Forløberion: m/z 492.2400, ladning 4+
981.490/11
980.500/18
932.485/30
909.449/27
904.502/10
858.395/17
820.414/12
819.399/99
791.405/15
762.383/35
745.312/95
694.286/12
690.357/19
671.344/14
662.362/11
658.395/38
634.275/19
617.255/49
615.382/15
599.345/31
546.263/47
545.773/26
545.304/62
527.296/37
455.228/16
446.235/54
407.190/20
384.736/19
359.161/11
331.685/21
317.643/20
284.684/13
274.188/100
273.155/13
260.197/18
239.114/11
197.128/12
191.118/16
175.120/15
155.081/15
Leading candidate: TERDDQLQAFM(diox)TTHIK, 90%
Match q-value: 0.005
From protein: Vitellogenin domain-containing protein (RvY_01091-1, A0A1D1UL60)
Residues: 681-696
Neutral mass: 1964.931 Da
Annotated peaks: 260.197 = y2, 599.345 = y5, 762.383 = y6, 909.449 = y7, 455.228 = y7++, 617.255 = b5, 745.312 = b6, 858.395 = b7, 545.773 = y9-H2O++, 546.263 = y9-NH3++

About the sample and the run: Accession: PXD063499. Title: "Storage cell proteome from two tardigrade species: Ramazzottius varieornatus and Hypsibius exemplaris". The study's record names Ramazzottius varieornatus and Hypsibius exemplaris. Experimental condition: material: storage cells; treatment: starved 48 h. Digested with trypsin. The measurements used Orbitrap Exploris 480 as the mass spectrometer and HCD for fragmentation.